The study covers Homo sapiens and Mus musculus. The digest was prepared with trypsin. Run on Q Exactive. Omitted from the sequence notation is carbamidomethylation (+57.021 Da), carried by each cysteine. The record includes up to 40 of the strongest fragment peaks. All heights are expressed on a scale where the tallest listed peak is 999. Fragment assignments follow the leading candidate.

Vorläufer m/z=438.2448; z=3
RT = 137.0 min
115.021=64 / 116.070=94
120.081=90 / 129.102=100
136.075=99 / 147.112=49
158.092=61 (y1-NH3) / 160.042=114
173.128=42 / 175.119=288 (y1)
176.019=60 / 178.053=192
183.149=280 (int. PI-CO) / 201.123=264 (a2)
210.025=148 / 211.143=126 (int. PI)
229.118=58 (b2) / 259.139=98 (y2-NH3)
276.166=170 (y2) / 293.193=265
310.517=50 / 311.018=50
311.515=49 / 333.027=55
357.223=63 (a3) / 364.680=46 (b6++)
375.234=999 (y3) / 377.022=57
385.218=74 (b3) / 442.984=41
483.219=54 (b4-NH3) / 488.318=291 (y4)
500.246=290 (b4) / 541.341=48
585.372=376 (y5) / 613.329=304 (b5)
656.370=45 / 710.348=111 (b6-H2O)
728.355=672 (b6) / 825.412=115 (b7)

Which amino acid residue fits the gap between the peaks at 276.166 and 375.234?
Gap 99.068: valine (V), residue mass 99.068.

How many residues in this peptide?
It has 11 residues.

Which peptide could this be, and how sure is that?
DLRDLDPIVTR
Match confidence: high

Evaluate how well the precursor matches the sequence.
With a calculated m/z of 438.2455, the error comes to -1.6 ppm.

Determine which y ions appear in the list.
y1, y2, y3, y4 and y5.

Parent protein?
Laminin subunit alpha-1 (Lama1, P19137, Mus musculus), residues 252 to 262.